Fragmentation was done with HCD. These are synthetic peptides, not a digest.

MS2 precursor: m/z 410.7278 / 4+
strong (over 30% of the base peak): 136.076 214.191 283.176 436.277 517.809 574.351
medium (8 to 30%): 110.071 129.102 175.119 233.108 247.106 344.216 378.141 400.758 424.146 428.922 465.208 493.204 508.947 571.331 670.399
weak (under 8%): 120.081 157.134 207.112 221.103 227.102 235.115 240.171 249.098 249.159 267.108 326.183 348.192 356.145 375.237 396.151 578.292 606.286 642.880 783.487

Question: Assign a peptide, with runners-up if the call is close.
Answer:
1) PEEHLYALVGRSLR | 99%

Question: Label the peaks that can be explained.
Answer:
175.119: y1 +R
375.237: y3 +SL
344.216: y6^2 +VGR
400.758: y7^2 +L
436.277: y8^2 +A
517.809: y9^2 +Y
574.351: y10^2 +L
642.880: y11^2 +H
428.922: y11^3
227.102: b2 +PE
356.145: b3 +E
493.204: b4 +H
247.106: b4^2
606.286: b5 +L
571.331: y5-NH3
670.399: y6-NH3
783.487: y7-NH3
465.208: a4
578.292: a5
249.098: internal-EH-H2O
267.108: internal-EH
348.192: internal-LYA
378.141: internal-EEH-H2O
396.151: internal-EEH
110.071: Imm-H
136.076: Imm-Y

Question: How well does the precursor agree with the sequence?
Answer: The calculated m/z equals 410.7283; accordingly, the error equals -1.3 ppm.